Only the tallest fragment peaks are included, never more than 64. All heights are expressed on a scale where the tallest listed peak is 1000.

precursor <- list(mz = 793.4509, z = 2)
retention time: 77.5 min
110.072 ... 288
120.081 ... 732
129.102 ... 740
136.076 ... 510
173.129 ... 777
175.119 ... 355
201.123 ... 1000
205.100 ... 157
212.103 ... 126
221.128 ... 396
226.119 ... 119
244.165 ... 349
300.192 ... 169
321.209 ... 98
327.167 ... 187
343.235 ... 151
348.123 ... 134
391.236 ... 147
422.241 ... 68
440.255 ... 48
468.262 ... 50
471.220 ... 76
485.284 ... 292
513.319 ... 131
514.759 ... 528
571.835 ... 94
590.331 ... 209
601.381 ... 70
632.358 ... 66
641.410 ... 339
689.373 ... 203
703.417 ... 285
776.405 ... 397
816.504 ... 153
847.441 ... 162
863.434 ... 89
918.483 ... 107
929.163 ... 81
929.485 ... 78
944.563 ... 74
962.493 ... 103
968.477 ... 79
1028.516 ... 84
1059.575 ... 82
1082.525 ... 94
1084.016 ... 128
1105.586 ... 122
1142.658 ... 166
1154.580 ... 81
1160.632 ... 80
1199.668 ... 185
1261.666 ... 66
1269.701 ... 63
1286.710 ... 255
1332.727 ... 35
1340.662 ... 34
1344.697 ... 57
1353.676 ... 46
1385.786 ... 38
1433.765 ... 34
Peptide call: SLVSGPTQILAQFPK 99%
Modifications: none; Theoretical neutral mass: 1584.8875 Da; Protein match: BRCA2-interacting transcriptional repressor EMSY (Emsy, Q8BMB0); Observed mass: 1584.887 Da; Order not fixed by the main ion series: S1-L2, P6-T7, A11-Q12, P14-K15
Peak identities:
m/z 244.165: y2+
m/z 391.236: y3+
m/z 590.331: y5+
m/z 703.417: y6+
m/z 816.504: y7+
m/z 944.563: y8+
m/z 1142.658: y10+
m/z 571.835: y10++
m/z 1199.668: y11+
m/z 1286.710: y12+
m/z 1385.786: y13+
m/z 201.123: b2+
m/z 300.192: b3+
m/z 129.102: y1-H2O+
m/z 1269.701: y12-NH3+
m/z 173.129: a2+
m/z 327.167: int PTQ
m/z 440.255: int PTQI
m/z 120.081: Imm-F

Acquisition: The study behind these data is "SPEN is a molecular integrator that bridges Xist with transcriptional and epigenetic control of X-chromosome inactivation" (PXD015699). The material is from Mus musculus. Sample conditions: material: nuclear extract; extract: GFP-trap immunoprecipitate. Digest: trypsin. Mass spectrometer: Q Exactive HF-X. Fragmentation method: HCD.